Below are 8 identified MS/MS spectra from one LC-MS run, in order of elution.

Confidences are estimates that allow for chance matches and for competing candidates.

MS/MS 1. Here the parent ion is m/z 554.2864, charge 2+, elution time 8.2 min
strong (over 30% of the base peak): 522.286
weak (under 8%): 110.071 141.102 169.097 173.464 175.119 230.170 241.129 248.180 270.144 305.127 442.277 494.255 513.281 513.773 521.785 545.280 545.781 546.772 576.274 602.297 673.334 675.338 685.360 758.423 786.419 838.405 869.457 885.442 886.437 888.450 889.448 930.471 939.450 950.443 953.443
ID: (+229.16)-ENEAIM(+15.99)R - 0.90
Modified residues: a TMT 6/10/11-plex tag on the N-terminus and oxidation on M6 | Chemical formula: C42[13C]4H79N12[15N]O16S | Observed mass: 1106.558 Da
Annotation: precursor-64^2 = 522.29 | b4 = 673.33 | b5 = 786.42 | a5 = 758.42 | y1 = 175.12 | b3 = 602.30 | b6-64 = 869.46 | whole tag = 230.17 | y6-64 = 685.36 | y4-64 = 442.28 | y2-17 = 305.13 | precursor-17^2 = 545.78 | precursor-18^2 = 545.28

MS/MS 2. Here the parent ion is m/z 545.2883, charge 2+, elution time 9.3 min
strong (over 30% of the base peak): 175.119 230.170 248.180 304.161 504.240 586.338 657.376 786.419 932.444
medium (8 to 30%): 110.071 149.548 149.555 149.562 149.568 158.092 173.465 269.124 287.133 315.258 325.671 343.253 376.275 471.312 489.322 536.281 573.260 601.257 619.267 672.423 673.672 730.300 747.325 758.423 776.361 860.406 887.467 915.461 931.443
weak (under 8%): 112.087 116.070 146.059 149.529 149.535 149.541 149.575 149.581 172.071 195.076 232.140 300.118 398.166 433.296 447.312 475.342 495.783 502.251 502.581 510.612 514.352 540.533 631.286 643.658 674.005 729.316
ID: (+229.16)-IQDAEER - 0.99
Modified residues: a TMT 6/10/11-plex tag on the N-terminus | Chemical formula: C42[13C]4H77N12[15N]O17 | Observed mass: 1088.562 Da
Annotation: y4 = 504.24 | b3 = 586.34 | y2 = 304.16 | b5 = 786.42 | y1 = 175.12 | whole tag = 230.17 | b4 = 657.38 | b1 = 343.25 | y5 = 619.27 | b2 = 471.31 | b6 = 915.46 | y6 = 747.33 | a5 = 758.42 | a1 = 315.26 | y1-17 = 158.09 | a6 = 887.47 | y6-17 = 730.30 | precursor-18^2 = 536.28 | y5-18 = 601.26 | y2-17 = 287.13 | immonium R-17 = 112.09 | y6-18 = 729.32

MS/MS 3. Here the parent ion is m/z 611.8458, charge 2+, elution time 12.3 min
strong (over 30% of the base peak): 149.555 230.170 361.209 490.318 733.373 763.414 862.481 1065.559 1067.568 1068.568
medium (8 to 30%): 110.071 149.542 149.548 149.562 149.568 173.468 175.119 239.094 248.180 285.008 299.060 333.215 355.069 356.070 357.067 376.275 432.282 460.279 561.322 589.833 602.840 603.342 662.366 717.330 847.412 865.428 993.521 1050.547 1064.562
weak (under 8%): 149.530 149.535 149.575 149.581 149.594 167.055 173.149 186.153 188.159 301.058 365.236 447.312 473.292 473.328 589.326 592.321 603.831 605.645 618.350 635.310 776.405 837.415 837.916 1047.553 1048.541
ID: (+229.16)-MVTGDNK(+229.16) - 0.99
Modified residues: a TMT 6/10/11-plex tag on the N-terminus and a TMT 6/10/11-plex tag on K7 | Chemical formula: C46[13C]8H93N11[15N]2O16S | Observed mass: 1221.677 Da
Annotation: whole tag = 230.17 | y2 = 490.32 | b5 = 733.37 | b1 = 361.21 | y6 = 862.48 | y5 = 763.41 | b2 = 460.28 | y4 = 662.37 | y1 = 376.28 | a1 = 333.22 | precursor-18^2 13C = 603.34 | b6 = 847.41 | precursor-18^2 = 602.84 | b3 = 561.32 | a2 = 432.28 | y2-17 = 473.29 | b4 = 618.35

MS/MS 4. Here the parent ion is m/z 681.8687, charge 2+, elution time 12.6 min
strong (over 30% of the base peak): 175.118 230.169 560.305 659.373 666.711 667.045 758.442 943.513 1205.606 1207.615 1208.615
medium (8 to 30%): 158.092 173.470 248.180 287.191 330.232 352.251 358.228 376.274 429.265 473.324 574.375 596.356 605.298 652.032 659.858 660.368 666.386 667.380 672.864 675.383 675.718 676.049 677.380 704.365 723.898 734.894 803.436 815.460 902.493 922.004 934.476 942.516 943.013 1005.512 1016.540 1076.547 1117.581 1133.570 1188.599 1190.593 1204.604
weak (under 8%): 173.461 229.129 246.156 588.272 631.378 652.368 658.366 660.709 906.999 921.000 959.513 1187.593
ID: (+229.16)-GAAMVVGSGGTAR - 0.99
Modified residues: a TMT 6/10/11-plex tag on the N-terminus | Chemical formula: C53[13C]4H100N17[15N]O18S | Observed mass: 1361.723 Da
Annotation: b5 = 659.37 | b4 = 560.31 | whole tag = 230.17 | b6 = 758.44 | y1 = 175.12 | y11 = 1005.51 | y8 = 704.37 | b3 = 429.27 | y10 = 934.48 | precursor-18^2 = 672.86 | b2 = 358.23 | y7 = 605.30 | y9 = 803.44 | y12 = 1076.55 | b1 = 287.19 | b8 = 902.49 | b7 = 815.46 | a2 = 330.23 | y1-17 = 158.09 | b10 = 1016.54 | b11 = 1117.58 | y2-17 = 229.13 | b9 = 959.51 | a5 = 631.38 | y7-17 = 588.27 | y2 = 246.16

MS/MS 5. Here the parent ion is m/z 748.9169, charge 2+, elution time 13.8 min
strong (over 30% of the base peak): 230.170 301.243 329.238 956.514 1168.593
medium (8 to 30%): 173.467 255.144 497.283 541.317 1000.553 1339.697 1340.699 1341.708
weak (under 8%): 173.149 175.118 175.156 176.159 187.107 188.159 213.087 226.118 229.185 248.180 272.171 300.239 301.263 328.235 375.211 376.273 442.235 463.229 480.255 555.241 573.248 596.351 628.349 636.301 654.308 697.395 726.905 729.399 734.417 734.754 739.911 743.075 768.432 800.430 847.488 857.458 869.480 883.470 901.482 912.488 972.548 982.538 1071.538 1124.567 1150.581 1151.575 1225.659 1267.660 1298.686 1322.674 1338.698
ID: (+229.16)-VPDSTATVPQPR - 0.99
Modified residues: a TMT 6/10/11-plex tag on the N-terminus | Chemical formula: C62[13C]4H110N17[15N]O21 | Observed mass: 1495.819 Da
Annotation: y11 = 1168.59 | b1 = 329.24 | whole tag = 230.17 | a1 = 301.24 | y9 = 956.51 | b3 = 541.32 | y2-17 = 255.14 | y4 = 497.28 | b8 = 1000.55 | b7 = 901.48 | y4-17 = 480.26 | y2 = 272.17 | b8-18 = 982.54 | y10 = 1071.54 | y6 = 697.40 | y5 = 596.35 | b7-18 = 883.47 | internal-PQ = 226.12 | y7 = 768.43 | y8 = 869.48 | precursor-18^2 = 739.91 | b6 = 800.43 | y11-17 = 1151.58 | y1 = 175.12 | b10 = 1225.66 | internal-PD = 213.09 | y11-18 = 1150.58 | b4 = 628.35 | b5 = 729.40 | internal-PDSTAT = 573.25 | a8 = 972.55

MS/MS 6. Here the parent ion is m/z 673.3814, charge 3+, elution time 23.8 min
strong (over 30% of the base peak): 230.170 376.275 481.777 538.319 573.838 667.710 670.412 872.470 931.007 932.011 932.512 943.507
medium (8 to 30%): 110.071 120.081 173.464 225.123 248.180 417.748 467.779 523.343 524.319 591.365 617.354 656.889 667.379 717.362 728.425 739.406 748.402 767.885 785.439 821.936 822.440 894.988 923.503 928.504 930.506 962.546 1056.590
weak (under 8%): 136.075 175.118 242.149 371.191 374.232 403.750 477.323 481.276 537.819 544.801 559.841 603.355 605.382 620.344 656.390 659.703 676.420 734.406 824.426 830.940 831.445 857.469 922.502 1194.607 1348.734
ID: (+229.16)-K(+229.16)C(+57.02)SQLASDFFK(+229.16) - 0.99
Modified residues: a TMT 6/10/11-plex tag on the N-terminus, a TMT 6/10/11-plex tag on K1, carbamidomethylation on C2 and a TMT 6/10/11-plex tag on K11 | Chemical formula: C83[13C]12H151N18[15N]3O24S | Observed mass: 2017.122 Da
Annotation: b4^2 = 481.78 | b5^2 = 538.32 | b6^2 = 573.84 | y5 = 872.47 | y3 = 670.41 | y1 = 376.28 | y6 = 943.51 | whole tag = 230.17 | precursor-17^3 = 667.71 | y2 = 523.34 | precursor-18^3 = 667.38 | y4 = 785.44 | b9^2 = 748.40 | b7^2 = 617.35 | b10^2 13C = 822.44 | b10^2 = 821.94 | y7 = 1056.59 | immonium F = 120.08 | b4 = 962.55 | b3^2 = 417.75 | internal-QL = 242.15 | b8 = 1348.73 | b2^2 = 374.23

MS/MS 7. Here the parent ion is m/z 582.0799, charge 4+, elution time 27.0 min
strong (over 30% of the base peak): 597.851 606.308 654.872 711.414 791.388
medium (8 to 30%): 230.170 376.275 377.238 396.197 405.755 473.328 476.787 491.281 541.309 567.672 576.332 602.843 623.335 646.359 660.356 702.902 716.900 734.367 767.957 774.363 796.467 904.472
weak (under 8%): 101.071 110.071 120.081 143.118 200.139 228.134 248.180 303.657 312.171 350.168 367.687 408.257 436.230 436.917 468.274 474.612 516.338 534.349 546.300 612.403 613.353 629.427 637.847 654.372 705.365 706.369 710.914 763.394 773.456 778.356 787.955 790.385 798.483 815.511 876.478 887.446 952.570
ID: (+229.16)-FNDQGLLNIEHWRPK(+229.16) - 0.90
Modified residues: a TMT 6/10/11-plex tag on the N-terminus and a TMT 6/10/11-plex tag on K15 | Chemical formula: C101[13C]8H167N27[15N]2O27 | Observed mass: 2324.290 Da
Annotation: y8^2 = 654.87 | y9^2 = 711.41 | b5 = 791.39 | b3 = 606.31 | y7^2 = 597.85 | y6^2 = 541.31 | y5^2 = 476.79 | b6 = 904.47 | y11^2 = 796.47 | b2 = 491.28 | y2 = 473.33 | y8-17^2 = 646.36 | y10^2 = 767.96 | b4 = 734.37 | y9-17^2 = 702.90 | b5-17 = 774.36 | whole tag = 230.17 | b1 = 377.24 | y1 = 376.28 | immonium F = 120.08 | a6 = 876.48 | internal-LN = 228.13 | y4^2 = 408.26 | a4 = 706.37 | b6-17 = 887.45 | internal-LN-28 = 200.14 | immonium H = 110.07 | y9^3 = 474.61 | y4 = 815.51 | y3 = 629.43 | y11-17^2 = 787.96 | y8^3 = 436.92 | immonium Q = 101.07 | y3-17 = 612.40 | y4-17 = 798.48 | y5 = 952.57 | a5 = 763.39 | y5-17^2 = 468.27

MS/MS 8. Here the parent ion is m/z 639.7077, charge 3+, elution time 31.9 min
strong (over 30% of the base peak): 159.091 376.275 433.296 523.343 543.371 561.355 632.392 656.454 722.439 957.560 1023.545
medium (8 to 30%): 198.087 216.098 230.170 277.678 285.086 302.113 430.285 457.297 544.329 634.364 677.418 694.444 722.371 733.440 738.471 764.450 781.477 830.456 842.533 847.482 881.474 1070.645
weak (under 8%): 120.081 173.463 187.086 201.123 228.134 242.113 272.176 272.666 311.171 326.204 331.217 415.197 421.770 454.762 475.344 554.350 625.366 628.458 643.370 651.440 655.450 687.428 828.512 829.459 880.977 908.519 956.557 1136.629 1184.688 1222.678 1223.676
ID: (+229.16)-TVLLWDLNTAQGK(+229.16) - 0.99
Modified residues: a TMT 6/10/11-plex tag on the N-terminus and a TMT 6/10/11-plex tag on K13 | Chemical formula: C82[13C]8H147N19[15N]2O24 | Observed mass: 1916.101 Da
Annotation: b4 = 656.45 | b6 = 957.56 | y2 = 433.30 | y3 = 561.36 | b3 = 543.37 | y4 = 632.39 | y1 = 376.28 | immonium W = 159.09 | internal-WD = 302.11 | whole tag = 230.17 | y5 = 733.44 | y3-17 = 544.33 | b7 = 1070.65 | b5 = 842.53 | y6 = 847.48 | b2 = 430.29 | internal-NT = 216.10 | y6-17 = 830.46 | internal-NT-18 = 198.09 | internal-LWD = 415.20 | b8 = 1184.69 | b1 = 331.22 | a4 = 628.46 | internal-LN = 228.13 | y3-17^2 = 272.67

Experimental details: This one is from Thermochaetoides thermophila. The sample: strain: CGMCC 3.17990; material: mycelium; medium: CCM medium; time: 3 days growth; temperature: 30, 50 and 55 °C mixed in one TMT set; fraction: 2. Digestion of the proteins employed trypsin. Peptides were fragmented with HCD and the spectra were recorded on Q Exactive Plus.